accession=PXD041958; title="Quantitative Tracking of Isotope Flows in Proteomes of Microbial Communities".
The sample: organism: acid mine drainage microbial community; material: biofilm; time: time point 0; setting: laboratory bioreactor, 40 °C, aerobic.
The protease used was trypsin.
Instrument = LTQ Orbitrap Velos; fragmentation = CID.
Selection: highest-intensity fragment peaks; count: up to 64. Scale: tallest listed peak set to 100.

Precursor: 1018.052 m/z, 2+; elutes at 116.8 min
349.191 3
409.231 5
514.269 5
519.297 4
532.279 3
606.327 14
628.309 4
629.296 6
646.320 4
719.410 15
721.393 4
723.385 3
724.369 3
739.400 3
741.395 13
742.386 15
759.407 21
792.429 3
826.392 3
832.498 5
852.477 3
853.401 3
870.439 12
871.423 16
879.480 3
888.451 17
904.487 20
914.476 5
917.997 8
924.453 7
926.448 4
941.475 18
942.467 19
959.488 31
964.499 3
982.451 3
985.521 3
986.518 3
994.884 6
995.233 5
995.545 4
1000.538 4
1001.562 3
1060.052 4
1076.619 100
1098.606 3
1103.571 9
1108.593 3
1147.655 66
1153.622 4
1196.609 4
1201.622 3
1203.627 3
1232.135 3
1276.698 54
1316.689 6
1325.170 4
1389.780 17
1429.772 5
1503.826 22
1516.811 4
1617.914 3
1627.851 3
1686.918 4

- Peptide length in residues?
  Residues: 19.

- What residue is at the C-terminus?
  K, lysine.

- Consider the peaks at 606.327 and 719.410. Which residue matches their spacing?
  They sit 113.083 apart, and that matches leucine or isoleucine (L/I) (residue mass 113.084).

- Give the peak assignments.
  349.191 y3 +AMK, 519.297 y5 +GL, 606.327 y6 +S, 719.410 y7 +L, 832.498 y8 +I, 1076.619 y10 +PF, 1147.655 y11 +A, 1276.698 y12 +E, 1389.780 y13 +L, 1503.826 y14 +N, 852.477 y16++ +SL, 917.997 y17++ +M, 532.279 b5, 646.320 b6 +N, 759.407 b7 +L, 888.451 b8 +E, 959.488 b9 +A, 1316.689 b12 +PFI, 1429.772 b13 +L, 1516.811 b14 +S, 1686.918 b16 +GL, 514.269 b5-H2O, 628.309 b6-H2O, 629.296 b6-NH3, 741.395 b7-H2O, 742.386 b7-NH3, 870.439 b8-H2O, 871.423 b8-NH3, 941.475 b9-H2O, 942.467 b9-NH3

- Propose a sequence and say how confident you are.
  SLMSLNLEAPFILSGLAMK
Certainty: 0.99

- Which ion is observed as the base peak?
  m/z 1076.619 = y10; the last 10 residues (PFILSGLAMK), charge 1+.

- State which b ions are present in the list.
  b5, b6, b7, b8, b9, b12, b13, b14 and b16.

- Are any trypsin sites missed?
  None present.